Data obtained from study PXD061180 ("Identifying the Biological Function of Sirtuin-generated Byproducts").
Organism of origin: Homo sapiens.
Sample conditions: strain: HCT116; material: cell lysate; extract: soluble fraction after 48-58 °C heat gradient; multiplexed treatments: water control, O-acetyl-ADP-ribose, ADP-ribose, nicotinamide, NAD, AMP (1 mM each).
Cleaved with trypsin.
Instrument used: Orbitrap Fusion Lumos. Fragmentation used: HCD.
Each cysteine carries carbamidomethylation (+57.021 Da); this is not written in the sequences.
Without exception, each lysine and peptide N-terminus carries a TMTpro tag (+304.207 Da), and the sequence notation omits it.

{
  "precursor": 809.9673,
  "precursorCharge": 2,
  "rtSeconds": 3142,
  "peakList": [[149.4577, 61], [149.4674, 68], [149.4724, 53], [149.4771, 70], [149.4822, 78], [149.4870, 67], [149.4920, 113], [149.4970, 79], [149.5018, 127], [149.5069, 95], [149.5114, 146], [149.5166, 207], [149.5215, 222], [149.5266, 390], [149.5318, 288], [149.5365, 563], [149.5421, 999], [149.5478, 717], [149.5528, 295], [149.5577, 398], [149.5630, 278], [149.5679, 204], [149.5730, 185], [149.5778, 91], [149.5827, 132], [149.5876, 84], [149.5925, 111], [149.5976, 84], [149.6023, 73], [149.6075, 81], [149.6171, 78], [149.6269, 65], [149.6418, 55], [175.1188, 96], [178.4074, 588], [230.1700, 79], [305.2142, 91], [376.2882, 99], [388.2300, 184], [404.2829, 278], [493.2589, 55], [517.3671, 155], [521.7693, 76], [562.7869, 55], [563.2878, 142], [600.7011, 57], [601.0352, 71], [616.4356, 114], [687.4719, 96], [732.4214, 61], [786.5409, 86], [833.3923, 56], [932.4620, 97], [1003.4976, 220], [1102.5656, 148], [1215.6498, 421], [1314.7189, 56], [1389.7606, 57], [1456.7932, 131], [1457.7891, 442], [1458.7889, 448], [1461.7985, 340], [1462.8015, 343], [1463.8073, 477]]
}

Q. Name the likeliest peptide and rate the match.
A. VLVAVCGVEGGVR, 0.99

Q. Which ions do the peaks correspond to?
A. 175.1188 is y1, 388.2300 is y4, 833.3923 is y8, 932.4620 is y9, 1003.4976 is y10, 1102.5656 is y11, 1215.6498 is y12, 404.2829 is b1, 517.3671 is b2, 616.4356 is b3, 687.4719 is b4, 786.5409 is b5, 376.2882 is a1, 305.2142 is whole tag

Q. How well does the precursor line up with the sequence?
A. Referenced to the computed m/z of 809.9671, the error is +0.2 ppm.